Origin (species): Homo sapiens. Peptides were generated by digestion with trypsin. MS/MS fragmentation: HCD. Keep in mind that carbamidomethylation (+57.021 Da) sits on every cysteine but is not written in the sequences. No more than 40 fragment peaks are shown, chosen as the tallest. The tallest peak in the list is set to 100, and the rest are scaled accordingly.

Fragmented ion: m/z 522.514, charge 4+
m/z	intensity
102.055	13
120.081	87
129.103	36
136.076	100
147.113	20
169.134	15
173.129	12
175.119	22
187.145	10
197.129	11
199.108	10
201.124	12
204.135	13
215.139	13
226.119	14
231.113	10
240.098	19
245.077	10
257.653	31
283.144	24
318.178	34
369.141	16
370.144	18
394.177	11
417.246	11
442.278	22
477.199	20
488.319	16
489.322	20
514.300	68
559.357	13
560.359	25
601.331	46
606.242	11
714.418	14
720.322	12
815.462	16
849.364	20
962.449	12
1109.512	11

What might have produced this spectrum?
DKPTYDEIFYTLSPVNGK
Est. probability: 0.99

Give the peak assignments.
147.113 is y1, 204.135 is y2, 318.178 is y3, 417.246 is y4, 514.300 is y5, 257.653 is y5++, 601.331 is y6, 714.418 is y7, 815.462 is y8, 720.322 is b6, 849.364 is b7, 962.449 is b8, 1109.512 is b9, 129.103 is y1-H2O, 226.119 is b2-H2O, 169.134 is int(PV-CO), 173.129 is int(LS-CO), 187.145 is int(TL-CO), 197.129 is int(PV), 199.108 is int(PT), 201.124 is int(LS), 215.139 is int(TL), 245.077 is int(DE), 477.199 is int(PTYD), 606.242 is int(PTYDE), 102.055 is E immonium, 120.081 is F immonium, 136.076 is Y immonium